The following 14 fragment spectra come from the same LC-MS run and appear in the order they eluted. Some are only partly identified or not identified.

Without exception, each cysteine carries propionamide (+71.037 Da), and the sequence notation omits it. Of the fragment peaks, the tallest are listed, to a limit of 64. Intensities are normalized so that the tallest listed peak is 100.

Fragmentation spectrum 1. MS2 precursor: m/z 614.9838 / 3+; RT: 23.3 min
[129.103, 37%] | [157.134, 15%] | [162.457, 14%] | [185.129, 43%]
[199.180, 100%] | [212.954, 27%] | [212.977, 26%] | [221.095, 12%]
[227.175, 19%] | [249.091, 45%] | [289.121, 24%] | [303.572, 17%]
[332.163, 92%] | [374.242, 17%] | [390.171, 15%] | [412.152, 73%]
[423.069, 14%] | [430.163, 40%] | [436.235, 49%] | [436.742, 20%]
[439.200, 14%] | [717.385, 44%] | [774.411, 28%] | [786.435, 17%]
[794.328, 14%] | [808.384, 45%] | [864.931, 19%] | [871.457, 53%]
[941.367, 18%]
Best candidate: IIDNSKGENPGGGASANLK at M+1 (confidence 0.90)
Modifications: none | Theoretical neutral mass: 1840.9279 Da | Bond coverage: 6 of 18 | Neutral mass: 1841.930 Da (M+1 peak)
Peak assignments: {"129.10": "y1-H2O", "199.18": "a2", "227.18": "b2", "374.24": "y3", "436.24": "y10(2+)", "717.39": "y8", "774.41": "y9", "808.38": "y17(2+)", "864.93": "y18(2+)", "871.46": "y10"}

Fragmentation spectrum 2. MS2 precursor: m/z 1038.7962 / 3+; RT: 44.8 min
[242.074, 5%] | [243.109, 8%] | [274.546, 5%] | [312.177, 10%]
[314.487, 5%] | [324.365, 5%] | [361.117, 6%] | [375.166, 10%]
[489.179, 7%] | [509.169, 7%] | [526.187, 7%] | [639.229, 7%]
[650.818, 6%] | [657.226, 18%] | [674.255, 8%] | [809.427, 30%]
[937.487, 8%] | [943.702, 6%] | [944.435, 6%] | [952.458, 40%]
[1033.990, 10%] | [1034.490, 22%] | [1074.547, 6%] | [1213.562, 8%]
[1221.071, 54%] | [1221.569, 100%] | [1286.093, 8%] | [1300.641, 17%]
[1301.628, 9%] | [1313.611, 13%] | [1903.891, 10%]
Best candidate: MDNQGGAPNYYPNSFSAPEHQPSALEHR (confidence 0.90)
Modifications: none | Theoretical neutral mass: 3113.3686 Da | Bond coverage: 10 of 27 | Neutral mass: 3113.367 Da
Peak assignments: {"243.11": "int. NQ", "312.18": "y2", "361.12": "b3", "375.17": "int. PNY", "489.18": "b4", "650.82": "y11(2+)", "657.23": "b7-NH3", "674.26": "b7", "809.43": "y7", "937.49": "y8", "952.46": "y17(2+)", "1033.99": "y18(2+)", "1034.49": "y18(2+) iso1", "1074.55": "y9", "1221.07": "y21(2+)", "1221.57": "y21(2+) iso1", "1300.64": "y11", "1313.61": "y24(2+)", "1903.89": "y17"}

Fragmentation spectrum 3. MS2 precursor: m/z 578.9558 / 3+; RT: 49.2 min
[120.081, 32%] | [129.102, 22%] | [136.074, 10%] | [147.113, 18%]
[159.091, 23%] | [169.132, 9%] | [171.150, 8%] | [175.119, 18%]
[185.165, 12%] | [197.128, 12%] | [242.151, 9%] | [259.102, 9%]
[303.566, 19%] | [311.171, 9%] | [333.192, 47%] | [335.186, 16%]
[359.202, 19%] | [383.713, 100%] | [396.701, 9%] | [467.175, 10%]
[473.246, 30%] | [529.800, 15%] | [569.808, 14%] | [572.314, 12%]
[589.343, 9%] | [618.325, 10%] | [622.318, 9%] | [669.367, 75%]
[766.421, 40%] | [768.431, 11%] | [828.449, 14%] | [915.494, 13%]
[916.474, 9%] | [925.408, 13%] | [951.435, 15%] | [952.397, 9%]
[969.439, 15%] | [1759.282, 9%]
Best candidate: SGNLLHDMTPPVNPSR (confidence 0.90)
Modifications: none | Theoretical neutral mass: 1733.8519 Da | Bond coverage: 7 of 15 | Neutral mass: 1733.846 Da
Peak assignments: {"169.13": "int. PV-CO", "175.12": "y1", "197.13": "int. PV", "259.10": "b3", "311.17": "int. PVN", "335.19": "y6(2+)", "359.20": "y3", "383.71": "y7(2+)", "473.25": "y4", "572.31": "y5", "669.37": "y6", "766.42": "y7", "951.44": "b9-H2O", "969.44": "b9"}

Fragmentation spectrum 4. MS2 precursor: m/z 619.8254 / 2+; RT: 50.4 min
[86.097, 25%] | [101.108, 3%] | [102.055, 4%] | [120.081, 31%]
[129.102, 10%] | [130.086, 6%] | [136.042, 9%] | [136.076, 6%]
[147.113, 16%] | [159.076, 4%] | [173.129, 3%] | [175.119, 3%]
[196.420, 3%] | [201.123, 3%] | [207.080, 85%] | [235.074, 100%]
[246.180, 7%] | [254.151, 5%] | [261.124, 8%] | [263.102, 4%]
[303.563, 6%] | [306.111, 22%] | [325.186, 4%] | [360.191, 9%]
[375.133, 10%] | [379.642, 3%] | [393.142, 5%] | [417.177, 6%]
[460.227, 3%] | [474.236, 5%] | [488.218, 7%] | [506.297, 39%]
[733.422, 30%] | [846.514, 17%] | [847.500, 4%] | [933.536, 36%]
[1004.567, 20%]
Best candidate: M[Dioxidation]AASLLNPYVK (confidence 0.85) or anything else (confidence 0.15)
Modifications: dioxidation on M1 | Theoretical neutral mass: 1237.6377 Da | Bond coverage: 7 of 10 | Neutral mass: 1237.636 Da
Peak assignments: {"86.10": "immonium L/I", "101.11": "immonium K", "129.10": "y1-H2O", "130.09": "y1-NH3", "136.04": "a1", "136.08": "immonium Y", "147.11": "y1", "159.08": "int. AS", "173.13": "int. SL-CO", "201.12": "int. SL", "207.08": "a2", "235.07": "b2", "246.18": "y2", "261.12": "int. PY", "306.11": "b3", "325.19": "int. LNP", "360.19": "int. PYV", "375.13": "b4-H2O", "393.14": "b4", "474.24": "int. NPYV", "488.22": "b5-H2O", "506.30": "y4", "733.42": "y6", "846.51": "y7", "933.54": "y8", "1004.57": "y9"}

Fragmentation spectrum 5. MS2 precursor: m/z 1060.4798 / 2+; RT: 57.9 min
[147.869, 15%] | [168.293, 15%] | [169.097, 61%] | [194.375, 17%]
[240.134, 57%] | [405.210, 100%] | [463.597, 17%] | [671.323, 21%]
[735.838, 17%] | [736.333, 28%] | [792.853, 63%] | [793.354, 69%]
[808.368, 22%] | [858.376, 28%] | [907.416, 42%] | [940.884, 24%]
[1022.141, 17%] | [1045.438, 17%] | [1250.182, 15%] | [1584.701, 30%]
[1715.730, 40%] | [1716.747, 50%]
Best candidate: IQYHEHVTEGFENMPAAF (confidence 0.90)
Modifications: none | Theoretical neutral mass: 2118.9469 Da | Bond coverage: 6 of 17 | Neutral mass: 2118.945 Da
Peak assignments: {"169.10": "int. PA", "240.13": "int. PAA", "405.21": "b3", "671.32": "b5", "735.84": "b12(2+)", "736.33": "b12(2+) iso1", "792.85": "b13(2+)", "793.35": "b13(2+) iso1", "808.37": "b6", "858.38": "b14(2+)", "1584.70": "b13", "1715.73": "b14", "1716.75": "b14 iso1"}

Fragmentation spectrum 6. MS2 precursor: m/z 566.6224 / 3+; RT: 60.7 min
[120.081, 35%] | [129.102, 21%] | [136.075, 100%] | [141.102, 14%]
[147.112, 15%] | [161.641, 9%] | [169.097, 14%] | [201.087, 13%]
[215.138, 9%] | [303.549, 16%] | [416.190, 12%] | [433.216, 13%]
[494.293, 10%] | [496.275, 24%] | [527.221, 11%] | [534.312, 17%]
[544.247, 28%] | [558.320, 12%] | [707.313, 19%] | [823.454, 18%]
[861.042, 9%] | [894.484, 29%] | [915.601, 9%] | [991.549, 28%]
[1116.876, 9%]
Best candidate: PGNFQYPAETVLAYK (confidence 0.99)
Modifications: none | Theoretical neutral mass: 1696.8461 Da | Bond coverage: 7 of 14 | Neutral mass: 1696.845 Da
Peak assignments: {"120.08": "immonium F", "129.10": "y1-H2O", "136.08": "immonium Y", "141.10": "int. PA-CO", "147.11": "y1", "169.10": "int. PA", "201.09": "int. AE", "416.19": "b4", "494.29": "y4", "496.28": "y9(2+)", "527.22": "b5-NH3", "544.25": "b5", "707.31": "b6", "823.45": "y7", "894.48": "y8", "991.55": "y9"}

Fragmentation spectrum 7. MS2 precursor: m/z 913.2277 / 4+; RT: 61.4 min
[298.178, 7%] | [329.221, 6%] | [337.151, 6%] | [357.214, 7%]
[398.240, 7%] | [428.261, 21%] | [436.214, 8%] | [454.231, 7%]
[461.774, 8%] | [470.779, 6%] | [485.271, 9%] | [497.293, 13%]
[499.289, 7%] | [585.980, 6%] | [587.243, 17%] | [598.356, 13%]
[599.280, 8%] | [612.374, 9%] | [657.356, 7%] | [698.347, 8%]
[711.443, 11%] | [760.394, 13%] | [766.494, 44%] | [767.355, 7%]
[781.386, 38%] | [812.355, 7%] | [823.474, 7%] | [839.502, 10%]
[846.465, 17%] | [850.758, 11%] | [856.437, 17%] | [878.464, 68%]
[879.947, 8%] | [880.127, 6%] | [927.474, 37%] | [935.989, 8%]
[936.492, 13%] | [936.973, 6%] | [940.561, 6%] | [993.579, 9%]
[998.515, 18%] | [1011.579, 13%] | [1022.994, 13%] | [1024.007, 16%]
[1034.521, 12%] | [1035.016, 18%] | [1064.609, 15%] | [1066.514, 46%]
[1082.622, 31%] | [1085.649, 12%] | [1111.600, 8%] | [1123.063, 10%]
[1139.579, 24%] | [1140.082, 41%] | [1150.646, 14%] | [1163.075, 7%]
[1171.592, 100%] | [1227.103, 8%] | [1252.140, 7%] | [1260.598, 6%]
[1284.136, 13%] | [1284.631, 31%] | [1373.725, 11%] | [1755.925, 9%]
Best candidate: VTGVQLLQTSAPQPISCDPSTMTHGYVPIKPGVR at M+1 (confidence 0.85) or anything else (confidence 0.15)
Modifications: only the fixed ones | Theoretical neutral mass: 3647.8804 Da | Bond coverage: 9 of 33 | Neutral mass: 3648.882 Da (M+1 peak)
Peak assignments: {"329.22": "a4", "357.21": "b4", "428.26": "y4", "485.27": "b5", "598.36": "b6", "711.44": "b7", "766.49": "y7", "839.50": "b8", "940.56": "b9", "1085.65": "y10"}

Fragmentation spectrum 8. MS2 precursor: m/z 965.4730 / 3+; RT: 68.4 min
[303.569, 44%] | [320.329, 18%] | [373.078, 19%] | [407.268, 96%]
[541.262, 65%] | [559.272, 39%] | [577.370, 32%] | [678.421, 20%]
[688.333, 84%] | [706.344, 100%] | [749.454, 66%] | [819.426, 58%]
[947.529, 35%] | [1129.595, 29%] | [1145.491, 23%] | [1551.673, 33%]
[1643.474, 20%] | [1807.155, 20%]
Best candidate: TCHSFIINEKMNGKVWDLFPEADK at M+1 (confidence 0.55) or anything else (confidence 0.45)
Neutral mass: 2893.397 Da (M+1 peak)
Peak assignments: {"541.26": "y5-H2O", "559.27": "y5", "688.33": "b11(2+)", "706.34": "y6", "819.43": "y7"}

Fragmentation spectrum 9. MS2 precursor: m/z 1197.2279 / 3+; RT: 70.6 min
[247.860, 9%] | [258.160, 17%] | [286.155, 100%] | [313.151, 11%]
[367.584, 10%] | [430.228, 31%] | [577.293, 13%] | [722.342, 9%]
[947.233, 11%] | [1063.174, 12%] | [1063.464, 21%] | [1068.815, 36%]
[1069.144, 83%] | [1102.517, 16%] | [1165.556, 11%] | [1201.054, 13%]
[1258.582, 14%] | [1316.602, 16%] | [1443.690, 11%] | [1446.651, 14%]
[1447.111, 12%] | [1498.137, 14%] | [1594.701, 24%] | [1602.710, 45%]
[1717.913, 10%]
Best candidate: VWVPNTNFDDATNWSQNRPPCAGAAVEFPADK at M+1 (confidence 0.90)
Modifications: only the fixed ones | Theoretical neutral mass: 3587.6528 Da | Bond coverage: 9 of 31 | Neutral mass: 3588.662 Da (M+1 peak)
Peak assignments: {"258.16": "a2", "286.16": "b2", "313.15": "int. PNT", "430.23": "y4", "577.29": "y5", "722.34": "y14(2+)", "1068.82": "y29(3+)", "1069.14": "y29(3+) iso1", "1165.56": "y21(2+)", "1201.05": "y22(2+)", "1258.58": "y23(2+)", "1443.69": "y14", "1446.65": "y26(2+)", "1602.71": "y29(2+)"}

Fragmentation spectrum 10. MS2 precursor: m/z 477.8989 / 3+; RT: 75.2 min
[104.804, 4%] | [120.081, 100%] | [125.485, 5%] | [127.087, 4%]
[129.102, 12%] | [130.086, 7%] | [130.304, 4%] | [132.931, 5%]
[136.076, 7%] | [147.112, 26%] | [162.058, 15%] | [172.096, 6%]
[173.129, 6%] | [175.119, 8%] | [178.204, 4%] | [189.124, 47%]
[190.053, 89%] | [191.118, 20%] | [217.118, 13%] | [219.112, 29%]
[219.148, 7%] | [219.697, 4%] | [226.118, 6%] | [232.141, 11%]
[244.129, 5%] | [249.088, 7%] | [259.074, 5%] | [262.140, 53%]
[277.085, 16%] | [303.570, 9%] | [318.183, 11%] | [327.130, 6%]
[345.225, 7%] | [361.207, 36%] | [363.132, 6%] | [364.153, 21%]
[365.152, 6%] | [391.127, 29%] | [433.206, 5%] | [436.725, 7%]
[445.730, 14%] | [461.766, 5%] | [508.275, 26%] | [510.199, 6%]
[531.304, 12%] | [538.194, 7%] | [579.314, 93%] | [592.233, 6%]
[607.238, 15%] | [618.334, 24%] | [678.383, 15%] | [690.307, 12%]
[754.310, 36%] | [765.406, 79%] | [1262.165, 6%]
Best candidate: TVM[Dioxidation]ENFVAFVDK (confidence 0.90)
Modifications: dioxidation on M3 | Theoretical neutral mass: 1430.6752 Da | Bond coverage: 8 of 11 | Neutral mass: 1430.675 Da
Peak assignments: {"120.08": "immonium F", "129.10": "y1-H2O", "130.09": "y1-NH3", "147.11": "y1", "173.13": "a2", "191.12": "int. AF-CO", "219.11": "int. AF", "244.13": "y2-H2O", "262.14": "y2", "318.18": "int. FVA", "361.21": "y3", "364.15": "b3", "433.21": "int. AFVD", "508.28": "y4", "579.31": "y5", "607.24": "b5", "678.38": "y6", "754.31": "b6"}

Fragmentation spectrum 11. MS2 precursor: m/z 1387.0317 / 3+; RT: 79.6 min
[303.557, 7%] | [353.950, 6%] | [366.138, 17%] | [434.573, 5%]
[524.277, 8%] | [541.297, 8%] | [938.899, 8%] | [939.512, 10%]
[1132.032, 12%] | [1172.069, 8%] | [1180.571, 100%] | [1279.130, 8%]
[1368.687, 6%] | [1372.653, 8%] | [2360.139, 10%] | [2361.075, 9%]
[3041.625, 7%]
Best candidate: EALNIIGDISTSTVSTPVPPPVDDTWIQNTSSHSPTPQR at M+1 (confidence 0.60) or anything else (confidence 0.40)
Neutral mass: 4158.073 Da (M+1 peak)
Peak assignments: {"524.28": "b5-NH3", "541.30": "b5", "939.51": "b9", "1132.03": "y20(2+)", "1172.07": "y21-NH3(2+)", "1180.57": "y21(2+)", "1372.65": "y25(2+)", "2360.14": "y21"}

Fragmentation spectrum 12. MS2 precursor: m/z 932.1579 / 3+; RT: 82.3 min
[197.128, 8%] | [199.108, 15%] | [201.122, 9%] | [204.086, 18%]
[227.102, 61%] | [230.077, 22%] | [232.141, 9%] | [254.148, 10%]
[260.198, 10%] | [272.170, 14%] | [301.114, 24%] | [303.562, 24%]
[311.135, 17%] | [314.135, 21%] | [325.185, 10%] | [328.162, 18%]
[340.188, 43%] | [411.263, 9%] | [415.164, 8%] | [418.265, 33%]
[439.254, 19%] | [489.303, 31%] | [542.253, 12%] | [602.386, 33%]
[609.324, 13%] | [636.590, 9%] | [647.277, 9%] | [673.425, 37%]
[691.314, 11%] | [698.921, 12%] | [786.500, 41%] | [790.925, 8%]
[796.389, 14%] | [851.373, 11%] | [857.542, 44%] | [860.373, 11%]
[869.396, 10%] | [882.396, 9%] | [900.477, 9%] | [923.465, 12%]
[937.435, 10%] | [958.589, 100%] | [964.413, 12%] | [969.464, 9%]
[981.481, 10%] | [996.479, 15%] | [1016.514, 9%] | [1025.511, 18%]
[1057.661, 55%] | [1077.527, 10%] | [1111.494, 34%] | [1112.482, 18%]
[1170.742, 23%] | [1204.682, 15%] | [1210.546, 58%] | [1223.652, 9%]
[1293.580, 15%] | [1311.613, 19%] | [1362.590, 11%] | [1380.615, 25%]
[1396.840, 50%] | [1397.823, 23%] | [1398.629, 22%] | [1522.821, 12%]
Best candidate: NDANPE[Methyl]THAFVTSPEIVTALAIAGTLK (confidence 0.80) or anything else (confidence 0.20)
Neutral mass: 2793.452 Da
Peak assignments: {"199.11": "int. PE-CO", "201.12": "y4-NH3(2+)", "227.10": "int. PE", "230.08": "b2", "260.20": "y2", "301.11": "b3", "314.14": "int. SPE", "340.19": "int. PEI", "418.27": "y4", "439.25": "int. PEIV", "489.30": "y5", "602.39": "y6", "673.43": "y7", "698.92": "y14(2+)", "786.50": "y8", "857.54": "y9", "869.40": "b16(2+)", "958.59": "y10", "964.41": "b9", "969.46": "b18(2+)", "996.48": "b19-NH3(2+)", "1057.66": "y11", "1170.74": "y12", "1210.55": "b11", "1293.58": "b12-H2O", "1380.62": "b13-H2O", "1396.84": "y14", "1398.63": "b13"}

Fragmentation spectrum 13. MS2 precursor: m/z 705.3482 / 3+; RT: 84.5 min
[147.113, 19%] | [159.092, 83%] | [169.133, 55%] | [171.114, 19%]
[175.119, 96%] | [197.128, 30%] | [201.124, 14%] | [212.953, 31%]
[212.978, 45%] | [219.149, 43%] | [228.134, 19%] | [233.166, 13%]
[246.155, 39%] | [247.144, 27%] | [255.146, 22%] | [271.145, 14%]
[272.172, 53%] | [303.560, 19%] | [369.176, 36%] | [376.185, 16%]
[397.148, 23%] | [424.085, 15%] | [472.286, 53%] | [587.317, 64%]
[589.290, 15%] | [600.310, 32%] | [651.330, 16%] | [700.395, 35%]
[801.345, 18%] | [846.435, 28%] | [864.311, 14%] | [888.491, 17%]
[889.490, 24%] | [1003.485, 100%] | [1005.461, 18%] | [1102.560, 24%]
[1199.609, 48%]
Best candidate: VFEYDFLPVGDMLDSLPR at M+1 (confidence 0.99)
Modifications: none | Theoretical neutral mass: 2112.0238 Da | Bond coverage: 11 of 17 | Neutral mass: 2113.023 Da (M+1 peak)
Peak assignments: {"169.13": "int. PV-CO", "175.12": "y1", "197.13": "int. PV", "201.12": "int. SL", "219.15": "a2", "228.13": "y4-NH3(2+)", "247.14": "b2", "255.15": "y2-NH3", "272.17": "y2", "369.18": "int. PVGD", "376.19": "b3", "472.29": "y4", "587.32": "y5", "600.31": "y11(2+)", "700.40": "y6", "801.35": "b6", "1003.49": "y9", "1102.56": "y10", "1199.61": "y11"}

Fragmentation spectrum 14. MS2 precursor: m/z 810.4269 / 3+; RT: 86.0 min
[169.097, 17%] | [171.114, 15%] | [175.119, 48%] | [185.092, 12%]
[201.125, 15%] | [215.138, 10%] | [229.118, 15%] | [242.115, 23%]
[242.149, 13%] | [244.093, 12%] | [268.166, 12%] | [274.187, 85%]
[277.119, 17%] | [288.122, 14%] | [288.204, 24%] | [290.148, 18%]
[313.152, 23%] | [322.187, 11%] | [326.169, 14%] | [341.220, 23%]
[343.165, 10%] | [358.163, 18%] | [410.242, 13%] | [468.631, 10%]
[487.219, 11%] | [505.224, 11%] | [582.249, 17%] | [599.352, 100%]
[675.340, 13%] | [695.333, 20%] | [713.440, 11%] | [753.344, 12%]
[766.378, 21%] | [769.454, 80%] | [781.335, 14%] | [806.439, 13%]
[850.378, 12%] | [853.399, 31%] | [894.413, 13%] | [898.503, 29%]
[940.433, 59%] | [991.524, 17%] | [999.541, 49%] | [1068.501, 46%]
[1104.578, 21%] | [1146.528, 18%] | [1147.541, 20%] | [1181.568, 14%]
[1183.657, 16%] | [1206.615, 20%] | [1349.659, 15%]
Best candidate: GLNEDELLDFVALTEGLPLDVR at M+1 (confidence 0.90)
Modifications: none | Theoretical neutral mass: 2427.2533 Da | Bond coverage: 9 of 21 | Neutral mass: 2428.259 Da (M+1 peak)
Peak assignments: {"171.11": "b2", "175.12": "y1", "268.17": "int. GLP", "274.19": "y2", "326.17": "int. PLD", "599.35": "y5", "753.34": "b7-H2O", "769.45": "y7", "898.50": "y8", "999.54": "y9", "1146.53": "b10", "1147.54": "b10 iso1", "1183.66": "y11"}

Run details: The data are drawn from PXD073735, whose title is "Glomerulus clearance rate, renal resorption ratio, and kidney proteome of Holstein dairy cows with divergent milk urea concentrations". Sample species: Bos taurus. Protease used: trypsin. The peptides were measured on Q Exactive HF.